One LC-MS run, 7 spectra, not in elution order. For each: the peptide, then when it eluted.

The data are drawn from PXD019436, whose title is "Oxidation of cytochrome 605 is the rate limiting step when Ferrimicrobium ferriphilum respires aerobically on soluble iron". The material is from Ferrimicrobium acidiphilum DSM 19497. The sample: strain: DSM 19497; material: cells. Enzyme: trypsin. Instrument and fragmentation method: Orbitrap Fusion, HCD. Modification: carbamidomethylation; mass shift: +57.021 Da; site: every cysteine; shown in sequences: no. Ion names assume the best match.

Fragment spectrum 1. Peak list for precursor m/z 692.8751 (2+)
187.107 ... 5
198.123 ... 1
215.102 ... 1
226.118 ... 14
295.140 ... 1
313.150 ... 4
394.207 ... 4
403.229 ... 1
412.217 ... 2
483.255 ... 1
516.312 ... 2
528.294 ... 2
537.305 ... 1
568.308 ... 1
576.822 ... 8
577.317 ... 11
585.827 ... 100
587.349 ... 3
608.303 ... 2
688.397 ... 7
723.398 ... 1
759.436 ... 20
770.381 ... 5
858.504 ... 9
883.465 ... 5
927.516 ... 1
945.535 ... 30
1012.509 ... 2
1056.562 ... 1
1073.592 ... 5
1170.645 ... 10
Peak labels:
- 585.827: y11++
- 945.535: y9+
- 759.436: y7+
- 226.118: internal PQ
- 577.317: y11-NH3++
- 1170.645: y11+
- 858.504: y8+
- 576.822: y11-H2O++
- 688.397: y6+
- 1073.592: y10+
- 187.107: a2+
- 313.150: internal PQS
- 587.349: y5+
- 412.217: internal VPQS
- 516.312: y4+
- 608.303: b6-H2O+
- 528.294: y10-H2O++
- 403.229: y3+
- 215.102: b2+
- 198.123: internal PQ-CO
- 483.255: internal PQSVA
- 537.305: y10++
- 927.516: y9-H2O+
- 1056.562: y10-NH3+
- 295.140: internal PQS-H2O
Ranking:
1. DVPQSVATALVER (prob. 99%)
RT (min): 33.8

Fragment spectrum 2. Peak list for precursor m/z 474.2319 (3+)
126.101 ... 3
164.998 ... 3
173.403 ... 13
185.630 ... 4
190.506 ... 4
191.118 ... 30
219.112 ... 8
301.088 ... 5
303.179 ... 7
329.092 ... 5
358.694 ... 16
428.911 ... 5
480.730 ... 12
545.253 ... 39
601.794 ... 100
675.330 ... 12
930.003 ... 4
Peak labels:
- 601.794: y9++
- 545.253: y8++
- 191.118: a2+
- 358.694: y5++
- 480.730: y7++
- 675.330: y10++
- 219.112: b2+
- 303.179: y2+
Ranking:
1. AFLEEN(+0.98)QREQR (prob. 90%)
2. AFLEENQ(+0.98)REQR (prob. 5%)
The site of the modification is ambiguous.
RT (min): 24.9

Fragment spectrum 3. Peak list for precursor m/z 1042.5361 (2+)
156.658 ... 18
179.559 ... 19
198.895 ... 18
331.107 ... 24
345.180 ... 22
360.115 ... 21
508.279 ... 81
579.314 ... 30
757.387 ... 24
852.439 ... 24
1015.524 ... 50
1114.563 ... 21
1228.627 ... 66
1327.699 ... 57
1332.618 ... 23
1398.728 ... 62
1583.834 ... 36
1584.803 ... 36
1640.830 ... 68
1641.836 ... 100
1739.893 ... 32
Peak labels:
- 1641.836: y16+ 13C
- 508.279: y4+
- 1640.830: y16+
- 1228.627: y11+
- 1398.728: y13+
- 1327.699: y12+
- 1015.524: y9+
- 1583.834: y15+
- 1739.893: y17+
- 579.314: y5+
- 757.387: b9+
- 852.439: y8+
- 345.180: b4+
- 1114.563: y10+
Ranking:
1. GSSIVGGQAVNVYTATAPYTK (prob. 99%)
RT (min): 35.6

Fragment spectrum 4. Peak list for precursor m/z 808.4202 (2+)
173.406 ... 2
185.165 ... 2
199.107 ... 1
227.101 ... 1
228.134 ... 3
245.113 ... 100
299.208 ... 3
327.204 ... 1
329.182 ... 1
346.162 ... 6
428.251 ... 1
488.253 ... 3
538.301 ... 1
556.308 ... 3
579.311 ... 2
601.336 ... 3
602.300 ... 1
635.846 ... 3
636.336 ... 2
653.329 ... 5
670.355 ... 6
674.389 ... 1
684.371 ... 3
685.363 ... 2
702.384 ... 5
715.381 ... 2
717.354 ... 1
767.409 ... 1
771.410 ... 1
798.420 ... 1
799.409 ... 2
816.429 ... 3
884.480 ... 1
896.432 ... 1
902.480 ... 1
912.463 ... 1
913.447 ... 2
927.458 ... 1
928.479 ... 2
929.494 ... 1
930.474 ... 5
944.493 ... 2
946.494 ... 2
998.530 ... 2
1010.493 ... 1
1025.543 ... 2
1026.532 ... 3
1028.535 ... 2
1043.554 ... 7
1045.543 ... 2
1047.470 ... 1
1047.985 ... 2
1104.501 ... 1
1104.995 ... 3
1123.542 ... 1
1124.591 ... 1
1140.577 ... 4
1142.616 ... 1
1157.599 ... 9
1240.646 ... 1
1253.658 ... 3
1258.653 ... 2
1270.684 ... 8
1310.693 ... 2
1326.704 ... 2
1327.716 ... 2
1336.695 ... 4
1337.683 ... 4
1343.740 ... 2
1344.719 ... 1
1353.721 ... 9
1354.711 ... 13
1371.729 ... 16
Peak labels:
- 245.113: y2+
- 1371.729: b13+
- 1354.711: b13-NH3+
- 1157.599: b11+
- 1353.721: b13-H2O+
- 1270.684: b12+
- 1043.554: b10+
- 346.162: y3+
- 670.355: b7+
- 702.384: internal PYLNLT
- 653.329: b7-NH3+
- 930.474: b9+
- 1140.577: b11-NH3+
- 556.308: b6+
- 1026.532: b10-NH3+
- 601.336: internal PYLNL
- 228.134: b3+
- 1253.658: b12-NH3+
- 488.253: internal NPYL
- 299.208: a4+
- 913.447: b9-NH3+
- 928.479: y8-H2O+
- 799.409: prec-H2O++
- 946.494: y8+
- 1025.543: b10-H2O+
- 1343.740: a13+
- 327.204: b4+
- 912.463: b9-H2O+
- 329.182: internal VTQ
- 227.101: y2-H2O+
- 428.251: b5+
- 902.480: a9+
- 538.301: b6-H2O+
- 767.409: b8+
- 199.107: internal TP
Ranking:
1. LGGVTQNPYLNLTPE (prob. 99%)
RT (min): 47.5

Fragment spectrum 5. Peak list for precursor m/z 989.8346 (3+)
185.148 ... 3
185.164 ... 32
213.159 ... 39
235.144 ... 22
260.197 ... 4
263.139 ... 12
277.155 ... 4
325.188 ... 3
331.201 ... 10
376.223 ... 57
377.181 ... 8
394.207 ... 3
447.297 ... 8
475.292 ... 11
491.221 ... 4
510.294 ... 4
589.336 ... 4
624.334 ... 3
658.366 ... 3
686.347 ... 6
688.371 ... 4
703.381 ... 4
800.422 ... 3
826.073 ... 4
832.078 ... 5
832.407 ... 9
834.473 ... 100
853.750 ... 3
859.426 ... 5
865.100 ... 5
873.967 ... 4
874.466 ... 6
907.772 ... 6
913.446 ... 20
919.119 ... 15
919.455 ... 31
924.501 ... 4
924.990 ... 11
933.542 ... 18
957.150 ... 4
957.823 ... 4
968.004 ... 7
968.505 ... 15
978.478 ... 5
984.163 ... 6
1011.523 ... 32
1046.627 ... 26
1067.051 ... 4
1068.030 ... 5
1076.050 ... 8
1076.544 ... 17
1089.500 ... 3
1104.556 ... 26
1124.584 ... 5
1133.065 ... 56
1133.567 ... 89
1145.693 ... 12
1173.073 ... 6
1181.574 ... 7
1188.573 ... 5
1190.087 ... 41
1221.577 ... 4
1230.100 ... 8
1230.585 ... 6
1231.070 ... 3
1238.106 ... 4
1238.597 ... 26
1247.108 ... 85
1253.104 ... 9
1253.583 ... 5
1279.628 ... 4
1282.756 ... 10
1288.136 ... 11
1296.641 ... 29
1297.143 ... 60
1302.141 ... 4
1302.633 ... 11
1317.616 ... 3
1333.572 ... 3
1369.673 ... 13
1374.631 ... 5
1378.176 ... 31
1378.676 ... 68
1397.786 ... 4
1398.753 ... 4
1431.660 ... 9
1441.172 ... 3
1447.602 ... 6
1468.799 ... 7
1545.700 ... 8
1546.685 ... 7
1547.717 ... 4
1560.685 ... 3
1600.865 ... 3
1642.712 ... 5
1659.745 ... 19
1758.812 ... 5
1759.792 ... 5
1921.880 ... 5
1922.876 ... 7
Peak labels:
- 834.473: y7+
- 1133.567: y21++ 13C
- 1247.108: y23++
- 1378.676: y25++ 13C
- 1297.143: y24++ 13C
- 376.223: b3+
- 1133.065: y21++
- 1190.087: y22++
- 213.159: b2+
- 185.164: a2+
- 1011.523: y18++
- 919.455: y25+++ 13C
- 1378.176: y25++
- 1296.641: y24++
- 1104.556: y20++
- 1238.597: y23-NH3++
- 1046.627: y9+
- 235.144: internal YV-CO
- 933.542: y8+
- 1076.544: y19++ 13C
- 919.119: y25+++
- 968.505: y17++ 13C
- 1369.673: y25-NH3++
- 263.139: internal YV
- 1145.693: y10+
- 1288.136: y24-NH3++
- 475.292: b4+
- 1282.756: y11+
- 1076.050: y19++
- 447.297: a4+
- 377.181: internal YVN
- 968.004: y17++
- 1922.876: b18+ 13C
- 1181.574: y22-NH3++
- 984.163: prec-NH3+++
- 686.347: b6-NH3+
- 874.466: y15++ 13C
- 1921.880: b18+
- 688.371: internal PLNSYI
- 703.381: b6+
- 1397.786: y12+
- 510.294: y4+
- 1238.106: y23-H2O++
- 873.967: y15++
- 260.197: y2+
- 1221.577: b12+
- 277.155: internal IY
- 589.336: b5+
- 1067.051: y19-H2O++
- 325.188: internal PLN
- 624.334: y5+
Ranking:
1. VIYVNNGGESSTFMADHVLVPLNSYIK (prob. 99%)
RT (min): 41.7

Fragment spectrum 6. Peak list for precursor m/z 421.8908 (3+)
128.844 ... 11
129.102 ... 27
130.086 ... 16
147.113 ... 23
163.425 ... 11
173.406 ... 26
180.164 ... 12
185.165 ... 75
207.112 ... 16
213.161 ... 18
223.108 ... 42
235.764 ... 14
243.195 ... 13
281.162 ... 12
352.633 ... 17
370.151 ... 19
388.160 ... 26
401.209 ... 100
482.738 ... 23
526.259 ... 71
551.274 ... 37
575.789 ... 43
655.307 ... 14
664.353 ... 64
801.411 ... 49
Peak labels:
- 401.209: y7++
- 185.165: a2+
- 526.259: y9++
- 664.353: y6+
- 801.411: y7+
- 575.789: y10++
- 551.274: y5+
- 129.102: y1-H2O+
- 388.160: internal SYH
- 482.738: y8++
- 147.113: y1+
- 370.151: internal SYH-H2O
- 213.161: b2+
- 130.086: y1-NH3+
Ranking:
1. LVSYHLSSTEK (prob. 99%)
RT (min): 20.9

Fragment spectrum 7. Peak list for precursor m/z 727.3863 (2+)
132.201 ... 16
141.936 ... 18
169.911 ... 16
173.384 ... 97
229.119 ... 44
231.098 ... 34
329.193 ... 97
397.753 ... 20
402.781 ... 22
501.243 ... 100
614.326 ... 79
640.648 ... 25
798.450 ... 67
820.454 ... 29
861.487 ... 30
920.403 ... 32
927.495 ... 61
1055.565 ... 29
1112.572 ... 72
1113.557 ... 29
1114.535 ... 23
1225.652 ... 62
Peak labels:
- 501.243: y5+
- 329.193: y3+
- 614.326: y6+
- 1112.572: y11+
- 798.450: y8+
- 1225.652: y12+
- 927.495: y9+
- 229.119: b2+
Ranking:
1. VELGQEALLGDPGR (prob. 99%)
RT (min): 32.0